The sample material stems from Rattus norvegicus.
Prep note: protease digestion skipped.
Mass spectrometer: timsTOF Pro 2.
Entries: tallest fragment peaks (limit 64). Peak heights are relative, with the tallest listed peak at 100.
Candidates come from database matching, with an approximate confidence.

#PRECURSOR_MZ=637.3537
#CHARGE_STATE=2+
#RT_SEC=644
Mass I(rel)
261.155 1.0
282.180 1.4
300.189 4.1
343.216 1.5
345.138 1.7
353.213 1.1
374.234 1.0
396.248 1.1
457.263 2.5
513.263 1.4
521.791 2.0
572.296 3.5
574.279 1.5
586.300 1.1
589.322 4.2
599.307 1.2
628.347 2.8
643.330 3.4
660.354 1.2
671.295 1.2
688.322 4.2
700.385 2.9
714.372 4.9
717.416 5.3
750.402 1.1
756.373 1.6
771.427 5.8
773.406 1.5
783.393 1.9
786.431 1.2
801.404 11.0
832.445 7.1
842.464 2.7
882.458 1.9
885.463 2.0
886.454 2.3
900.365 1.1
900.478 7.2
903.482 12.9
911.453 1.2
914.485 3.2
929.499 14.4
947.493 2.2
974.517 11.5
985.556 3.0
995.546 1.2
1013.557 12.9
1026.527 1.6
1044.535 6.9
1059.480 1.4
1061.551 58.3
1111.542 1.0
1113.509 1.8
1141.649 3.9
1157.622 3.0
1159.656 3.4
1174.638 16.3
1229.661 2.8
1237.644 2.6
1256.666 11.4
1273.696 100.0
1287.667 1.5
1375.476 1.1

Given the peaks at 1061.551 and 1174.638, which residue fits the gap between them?
Gap: 113.087 | Match: leucine or isoleucine (L/I) | Residue mass: 113.084

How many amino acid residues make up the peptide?
It has 12 residues.

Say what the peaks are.
261.155 → y2 +KN
374.234 → y3 +I
589.322 → y5 +TN
717.416 → y6 +K
832.445 → y7 +D
903.482 → y8 +A
974.517 → y9 +A
1061.551 → y10 +S
1174.638 → y11 +L
300.189 → b3 +VLS
786.431 → b8
900.478 → b9 +N
1013.557 → b10 +I
1141.649 → b11 +K
572.296 → y5-NH3
700.385 → y6-NH3
885.463 → y8-H2O
886.454 → y8-NH3
1044.535 → y10-NH3
1157.622 → y11-NH3
282.180 → b3-H2O
353.213 → b4-H2O
882.458 → b9-H2O
995.546 → b10-H2O
985.556 → a10
628.347 → p-H2O++
1273.696 → p
345.138 → SAAD internal

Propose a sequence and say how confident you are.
{"VLSAADKTNIKN": "99%"}

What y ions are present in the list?
y2, y3, y5, y6, y7, y8, y9, y10 and y11.

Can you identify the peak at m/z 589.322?
The ion at m/z 589.322 is y5, corresponding to the last 5 residues (TNIKN), charge 1+.

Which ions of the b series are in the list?
b3, b8, b9, b10 and b11.